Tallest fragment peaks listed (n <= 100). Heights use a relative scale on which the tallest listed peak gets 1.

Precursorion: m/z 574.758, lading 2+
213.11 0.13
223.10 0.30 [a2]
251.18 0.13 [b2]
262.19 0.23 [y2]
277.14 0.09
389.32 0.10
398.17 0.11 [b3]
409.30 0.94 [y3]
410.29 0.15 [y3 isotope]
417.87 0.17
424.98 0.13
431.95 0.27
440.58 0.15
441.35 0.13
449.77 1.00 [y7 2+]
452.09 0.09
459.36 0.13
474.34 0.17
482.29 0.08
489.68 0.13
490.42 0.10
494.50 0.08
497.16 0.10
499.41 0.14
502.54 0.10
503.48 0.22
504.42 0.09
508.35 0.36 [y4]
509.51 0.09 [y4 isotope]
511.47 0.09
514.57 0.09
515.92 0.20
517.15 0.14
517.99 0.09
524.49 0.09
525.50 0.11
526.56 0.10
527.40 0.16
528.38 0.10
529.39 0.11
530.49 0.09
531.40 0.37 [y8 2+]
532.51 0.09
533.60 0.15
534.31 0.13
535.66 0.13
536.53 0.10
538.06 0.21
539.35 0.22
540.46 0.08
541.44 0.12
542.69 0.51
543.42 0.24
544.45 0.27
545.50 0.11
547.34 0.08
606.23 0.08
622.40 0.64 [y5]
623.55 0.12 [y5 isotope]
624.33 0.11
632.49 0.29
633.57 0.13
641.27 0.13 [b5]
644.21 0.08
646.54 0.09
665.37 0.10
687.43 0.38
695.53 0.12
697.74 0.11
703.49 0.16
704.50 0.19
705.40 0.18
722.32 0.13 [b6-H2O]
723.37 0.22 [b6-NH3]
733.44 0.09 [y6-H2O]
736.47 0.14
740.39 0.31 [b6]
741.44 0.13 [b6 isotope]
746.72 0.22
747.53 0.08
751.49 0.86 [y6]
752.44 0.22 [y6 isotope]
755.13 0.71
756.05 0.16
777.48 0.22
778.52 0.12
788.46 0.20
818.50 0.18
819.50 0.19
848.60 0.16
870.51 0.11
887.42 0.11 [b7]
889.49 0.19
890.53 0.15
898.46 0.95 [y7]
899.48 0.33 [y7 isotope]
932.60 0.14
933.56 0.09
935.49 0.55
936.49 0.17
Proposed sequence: SYM(ox)ENVFSR [0.99]
Mods: oxidation on M3
Theoretical neutral mass: 1147.4968 Da
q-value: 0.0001

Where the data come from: The origin of the sample is Arabidopsis thaliana. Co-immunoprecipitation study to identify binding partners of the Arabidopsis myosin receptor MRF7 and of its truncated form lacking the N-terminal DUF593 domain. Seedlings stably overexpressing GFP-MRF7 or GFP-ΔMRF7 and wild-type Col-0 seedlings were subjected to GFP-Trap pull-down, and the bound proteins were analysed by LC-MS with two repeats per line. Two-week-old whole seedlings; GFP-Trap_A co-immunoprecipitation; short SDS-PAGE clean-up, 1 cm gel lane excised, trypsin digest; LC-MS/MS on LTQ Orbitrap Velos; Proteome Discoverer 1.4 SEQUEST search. Experimental condition: strain: Col-0; material: whole seedlings; genotype: overexpression of GFP-MRF7; treatment: GFP-Trap pull-down; time: 2 weeks; medium: half-strength MS agar; extract: GFP-Trap co-immunoprecipitate, in-gel trypsin digest. Proteins were proteolysed with trypsin. The instrument was LTQ Orbitrap Velos, and the fragmentation method was CID. Fragment m/z values are accurate only to about 0.5.